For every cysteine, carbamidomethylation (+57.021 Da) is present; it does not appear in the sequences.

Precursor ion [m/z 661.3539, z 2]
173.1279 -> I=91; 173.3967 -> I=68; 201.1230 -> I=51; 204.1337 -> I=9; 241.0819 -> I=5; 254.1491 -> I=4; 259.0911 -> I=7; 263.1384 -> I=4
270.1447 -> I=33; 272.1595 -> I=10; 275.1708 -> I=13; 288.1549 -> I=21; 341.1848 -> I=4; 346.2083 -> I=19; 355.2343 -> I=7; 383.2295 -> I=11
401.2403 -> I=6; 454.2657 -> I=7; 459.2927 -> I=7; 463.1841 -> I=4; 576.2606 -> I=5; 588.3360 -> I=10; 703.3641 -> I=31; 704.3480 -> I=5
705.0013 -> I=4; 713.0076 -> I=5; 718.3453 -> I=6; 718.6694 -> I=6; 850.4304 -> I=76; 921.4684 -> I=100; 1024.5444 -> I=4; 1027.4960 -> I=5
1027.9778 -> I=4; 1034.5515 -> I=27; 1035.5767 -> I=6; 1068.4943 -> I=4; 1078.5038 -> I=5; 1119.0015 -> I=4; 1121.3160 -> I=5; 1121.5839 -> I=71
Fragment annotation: 204.1337 = y2, 275.1708 = y3, 346.2083 = y4, 459.2927 = y5, 588.3360 = y6, 703.3641 = y7, 850.4304 = y8, 921.4684 = y9, 1034.5515 = y10, 1121.5839 = y11, 201.1230 = b2, 288.1549 = b3, 401.2403 = b4, 270.1447 = b3-H2O, 383.2295 = b4-H2O, 454.2657 = b5-H2O, 173.1279 = a2, 254.1491 = int(SLA-H2O), 272.1595 = int(SLA), 463.1841 = int(AFDE)
Peptide: SLSLAFDEIAAGK
Certainty: 0.99
Modified residues: none; Molecular formula: C59H96N14O20; Error: +0.5 ppm; Bonds covered: 10 of 12; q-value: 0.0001; Taxon: Ferrimicrobium acidiphilum; Observed mass: 1320.693 Da

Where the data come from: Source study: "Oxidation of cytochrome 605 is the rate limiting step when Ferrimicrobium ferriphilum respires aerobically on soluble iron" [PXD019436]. Organism(s): Ferrimicrobium acidiphilum DSM 19497. Experimental condition: run type: fraction series; strain: DSM 19497; material: cells; fraction: basic reverse phase fraction 11. The peptides come from proteins digested with trypsin. Fragmentation: HCD; instrument: Orbitrap Fusion.